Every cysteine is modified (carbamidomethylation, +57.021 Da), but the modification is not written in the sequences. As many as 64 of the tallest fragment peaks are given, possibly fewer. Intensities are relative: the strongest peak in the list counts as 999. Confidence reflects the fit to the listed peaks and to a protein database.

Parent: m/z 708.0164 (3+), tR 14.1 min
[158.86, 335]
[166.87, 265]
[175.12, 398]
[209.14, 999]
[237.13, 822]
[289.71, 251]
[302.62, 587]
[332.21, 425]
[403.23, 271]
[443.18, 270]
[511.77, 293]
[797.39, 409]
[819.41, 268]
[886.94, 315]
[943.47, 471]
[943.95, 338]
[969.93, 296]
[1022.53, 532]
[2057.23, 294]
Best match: HVIYNTDQEPKQEHLDR
How sure: 90%
Modified residues: none
Calculated mass: 2121.0239 Da
Share of listed intensity explained: 53%
Backbone bonds with an ion: 5 of 16
Protein: AMP-dependent synthetase/ligase domain-containing protein (ASPBRDRAFT_43208, A0A1L9UJP5)
Neutral mass: 2121.027 Da
Peak assignments:
* 175.12 = y_1
* 403.23 = y_3
* 797.39 = y_6
* 1022.53 = y_8
* 511.77 = y_8^2
* 237.13 = b_2
* 332.21 = b_3-H2O
* 209.14 = a_2

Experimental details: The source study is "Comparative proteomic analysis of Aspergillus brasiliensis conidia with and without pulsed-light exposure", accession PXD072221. The sample analysed here came from Aspergillus brasiliensis CBS 101740. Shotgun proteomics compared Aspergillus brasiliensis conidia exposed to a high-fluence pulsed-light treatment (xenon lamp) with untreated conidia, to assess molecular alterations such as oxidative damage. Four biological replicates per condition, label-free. The sample: strain: CBS 101740; material: conidia; treatment: pulsed light; dose: 1.24 J/cm2. Enzyme used for proteolysis: trypsin. Instrument for these spectra: Q Exactive HF.